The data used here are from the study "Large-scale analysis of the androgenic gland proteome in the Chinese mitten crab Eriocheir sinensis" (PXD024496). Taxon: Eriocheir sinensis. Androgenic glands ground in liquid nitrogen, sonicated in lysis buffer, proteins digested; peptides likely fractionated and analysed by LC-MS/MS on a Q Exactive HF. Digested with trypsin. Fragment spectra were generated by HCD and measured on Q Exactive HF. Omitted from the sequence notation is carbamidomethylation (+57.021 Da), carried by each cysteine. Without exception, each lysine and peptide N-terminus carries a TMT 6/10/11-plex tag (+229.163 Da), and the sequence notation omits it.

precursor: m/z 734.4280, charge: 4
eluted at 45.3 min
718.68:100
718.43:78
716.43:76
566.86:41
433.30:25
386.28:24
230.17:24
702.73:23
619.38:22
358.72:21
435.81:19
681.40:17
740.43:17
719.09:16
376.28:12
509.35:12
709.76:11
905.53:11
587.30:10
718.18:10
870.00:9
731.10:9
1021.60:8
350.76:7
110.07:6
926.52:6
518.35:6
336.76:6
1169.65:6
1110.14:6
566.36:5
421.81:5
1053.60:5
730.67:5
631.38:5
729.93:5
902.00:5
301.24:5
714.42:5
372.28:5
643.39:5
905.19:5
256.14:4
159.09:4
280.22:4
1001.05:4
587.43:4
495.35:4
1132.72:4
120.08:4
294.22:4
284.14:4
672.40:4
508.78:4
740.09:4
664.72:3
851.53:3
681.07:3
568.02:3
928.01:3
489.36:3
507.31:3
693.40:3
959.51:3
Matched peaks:
m/z 120.08: F immonium
m/z 159.09: W immonium
m/z 230.17: cleaved tag
m/z 256.14: PW-28 internal
m/z 284.14: PW internal
m/z 294.22: b1^2
m/z 350.76: b2^2
m/z 358.72: y4^2
m/z 376.28: y1
m/z 386.28: b3^2
m/z 433.30: y2
m/z 435.81: b4^2
m/z 509.35: b5^2
m/z 566.86: b6^2
m/z 587.43: b1
m/z 619.38: y3
m/z 631.38: b7^2
m/z 664.72: b11^3
m/z 702.73: b12^3
m/z 716.43: y4
m/z 718.43: parent-64^4
m/z 718.68: parent-64^4 M+1
m/z 729.93: parent-18^4
m/z 740.43: b13^3
m/z 870.00: y11-64^2
m/z 902.00: y11^2
m/z 926.52: y6-17
m/z 959.51: y12^2
m/z 1053.60: b12^2
m/z 1110.14: b13^2
m/z 1132.72: b6
m/z 1169.65: y8
Matches: {"KIAVFN(deam)EM(ox)KPENIPWGK": 0.99}
Molecular formula: C125[13C]16H224N26[15N]4O34S; Theoretical neutral mass: 2933.6860 Da; Precursor error: -1.1 ppm; Share of listed intensity explained: 75%; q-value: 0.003; From protein: Glyceraldehyde-3-phosphate dehydrogenase (D7RF64); Precursor neutral mass: 2933.683 Da; Residues the ladder does not order: M8-K9, P10-E11